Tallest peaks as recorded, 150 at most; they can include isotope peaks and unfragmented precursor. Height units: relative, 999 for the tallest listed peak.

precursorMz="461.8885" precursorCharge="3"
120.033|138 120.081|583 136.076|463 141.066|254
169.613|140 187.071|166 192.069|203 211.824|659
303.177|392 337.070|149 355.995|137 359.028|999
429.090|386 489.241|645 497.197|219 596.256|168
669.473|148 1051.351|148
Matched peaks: 120.081 -> imm. F, 136.076 -> imm. Y, 187.071 -> b2, 303.177 -> y3, 489.241 -> y5, 497.197 -> b4
Putative peptide: ADFYVADIGEGAR
Probability: 0.90
Monoisotopic mass: 1382.6466 Da; Share of listed intensity explained: 41%; Cleavages seen: 4 of 12; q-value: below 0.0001; Source protein: Galactokinase (galK, P39574); Position in protein: 373-385; Residues whose order the peaks leave open: A1-D2, F3-Y4, V5-I8, G9-E10, G11-R13

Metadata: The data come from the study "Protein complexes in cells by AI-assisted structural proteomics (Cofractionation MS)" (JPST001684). The sample material stems from Bacillus subtilis subsp. subtilis str. 168. Recorded for this sample: strain: 168. The digesting enzyme was trypsin. Recorded on Q Exactive.